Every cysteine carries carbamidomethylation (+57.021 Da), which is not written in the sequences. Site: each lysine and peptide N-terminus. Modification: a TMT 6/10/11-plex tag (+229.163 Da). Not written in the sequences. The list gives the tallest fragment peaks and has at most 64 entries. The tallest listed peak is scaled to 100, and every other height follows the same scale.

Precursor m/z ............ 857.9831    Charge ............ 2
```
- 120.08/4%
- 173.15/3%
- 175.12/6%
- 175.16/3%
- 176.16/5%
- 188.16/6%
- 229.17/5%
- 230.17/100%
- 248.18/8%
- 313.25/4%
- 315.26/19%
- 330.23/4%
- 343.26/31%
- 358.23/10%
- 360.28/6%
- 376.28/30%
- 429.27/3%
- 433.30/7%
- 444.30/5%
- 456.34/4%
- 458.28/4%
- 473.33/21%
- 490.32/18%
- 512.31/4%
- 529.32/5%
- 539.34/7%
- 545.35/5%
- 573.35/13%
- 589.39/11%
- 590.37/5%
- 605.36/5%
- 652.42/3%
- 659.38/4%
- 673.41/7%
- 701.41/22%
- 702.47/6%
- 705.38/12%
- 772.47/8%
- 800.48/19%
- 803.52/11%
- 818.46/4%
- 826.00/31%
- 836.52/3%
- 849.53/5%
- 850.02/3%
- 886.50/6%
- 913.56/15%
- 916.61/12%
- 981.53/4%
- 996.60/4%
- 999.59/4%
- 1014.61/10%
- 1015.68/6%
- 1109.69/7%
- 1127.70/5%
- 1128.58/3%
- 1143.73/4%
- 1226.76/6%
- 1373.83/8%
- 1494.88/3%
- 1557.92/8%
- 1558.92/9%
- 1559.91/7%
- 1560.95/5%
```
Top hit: LW(kyn)GDIYFNPK (prob. 85%)
PTMs: oxidation to kynurenine on W2; Elemental formula: C77[13C]8H125N15[15N]2O20; Intensity explained: 36%; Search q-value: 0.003; Order taken from the database: W2-D4, F7-N8
Peak annotations: imm. F = 120.08, intact tag = 230.17, a1 = 315.26, b1 = 343.26, y1 = 376.28, y2 = 473.33, b4 = 705.38, b5 = 818.46, b6 = 981.53

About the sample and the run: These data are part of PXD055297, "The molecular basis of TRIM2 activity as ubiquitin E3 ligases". Species listed for the study: Homo sapiens and Mus musculus. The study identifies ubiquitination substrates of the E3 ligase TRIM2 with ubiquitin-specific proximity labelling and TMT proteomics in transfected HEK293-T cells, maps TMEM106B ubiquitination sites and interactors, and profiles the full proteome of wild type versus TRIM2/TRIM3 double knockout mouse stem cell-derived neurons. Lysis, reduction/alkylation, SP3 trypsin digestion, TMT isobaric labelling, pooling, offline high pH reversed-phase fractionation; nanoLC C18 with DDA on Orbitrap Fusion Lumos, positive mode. Experimental condition: method: TMT isobaric labelling, high pH reversed-phase fractionation, nanoLC-MS/MS DDA; fraction: fraction 7. enzyme=trypsin. Fragmentation mode: HCD.